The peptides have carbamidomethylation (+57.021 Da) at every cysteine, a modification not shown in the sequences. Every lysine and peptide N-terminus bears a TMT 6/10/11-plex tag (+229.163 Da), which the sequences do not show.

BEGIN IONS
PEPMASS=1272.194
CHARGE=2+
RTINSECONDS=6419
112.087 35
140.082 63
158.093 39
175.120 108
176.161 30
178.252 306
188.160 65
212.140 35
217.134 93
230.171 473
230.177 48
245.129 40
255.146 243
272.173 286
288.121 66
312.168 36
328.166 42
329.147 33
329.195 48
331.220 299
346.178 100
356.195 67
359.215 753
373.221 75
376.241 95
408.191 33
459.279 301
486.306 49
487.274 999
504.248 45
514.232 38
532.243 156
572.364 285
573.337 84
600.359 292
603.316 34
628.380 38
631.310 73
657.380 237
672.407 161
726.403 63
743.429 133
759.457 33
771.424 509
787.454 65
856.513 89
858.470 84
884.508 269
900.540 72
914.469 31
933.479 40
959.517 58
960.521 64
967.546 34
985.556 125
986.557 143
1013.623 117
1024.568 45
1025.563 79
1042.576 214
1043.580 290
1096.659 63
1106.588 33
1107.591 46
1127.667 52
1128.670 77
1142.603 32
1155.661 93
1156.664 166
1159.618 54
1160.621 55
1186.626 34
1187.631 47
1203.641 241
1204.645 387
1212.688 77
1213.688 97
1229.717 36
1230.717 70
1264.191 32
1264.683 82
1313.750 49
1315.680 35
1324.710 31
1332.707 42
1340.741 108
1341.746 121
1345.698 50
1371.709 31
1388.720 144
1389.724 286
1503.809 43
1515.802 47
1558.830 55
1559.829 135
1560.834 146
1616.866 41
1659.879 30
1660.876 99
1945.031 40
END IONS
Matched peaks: 487.274 = b2, 359.215 = b1, 771.424 = b5, 230.171 = cleaved tag, 459.279 = a2, 331.220 = a1, 600.359 = b3, 272.173 = y2, 572.364 = a3, 884.508 = b6, 255.146 = y2-NH3, 1203.641 = y11, 657.380 = b4, 1042.576 = b8, 672.407 = y6, 532.243 = PFTGE internal, 1388.720 = y13, 986.557 = b7 isotope, 743.429 = a5, 985.556 = b7, 1341.746 = b11 isotope, 1340.741 = b11, 175.120 = y1, 346.178 = PFT internal, 1213.688 = b10 isotope, 1155.661 = b9, 217.134 = PF-CO internal, 856.513 = a6, 858.470 = y8, 573.337 = y5, 1212.688 = b10, 373.221 = y3, 631.310 = PFTGEV internal, 356.195 = y3-NH3, 288.121 = TGE internal, 960.521 = y9 isotope, 959.517 = y9, 1558.830 = y15, 1127.667 = a9, 486.306 = y4, 1187.631 = y11-NH3 isotope, 1024.568 = b8-H2O, 328.166 = PFT-H2O internal, 245.129 = PF internal, 158.093 = y1-NH3, 112.087 = imm. R-NH3, 1186.626 = y11-NH3, 967.546 = b7-H2O, 1106.588 = y10, 1371.709 = y13-NH3, 1659.879 = y16
Candidate: EQIGNLTGIGQPFTGEVSLTPR [99%]
Chemical formula: C109[13C]4H184N29[15N]O36
Protein's organism: Desulfitobacterium hafniense
Precursor neutral mass: 2542.373 Da
Residues whose order the peaks leave open: G15-E16

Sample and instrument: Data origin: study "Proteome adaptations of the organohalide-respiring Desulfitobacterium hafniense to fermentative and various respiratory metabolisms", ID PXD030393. This one is from Desulfitobacterium hafniense DCB-2. Recorded for this sample: strain: DCB-2; material: cells; extract: OFF-Gel peptide fraction; fraction: 02. Proteolysis: trypsin. Instrument used: Orbitrap Fusion Lumos. Fragmentation used: HCD.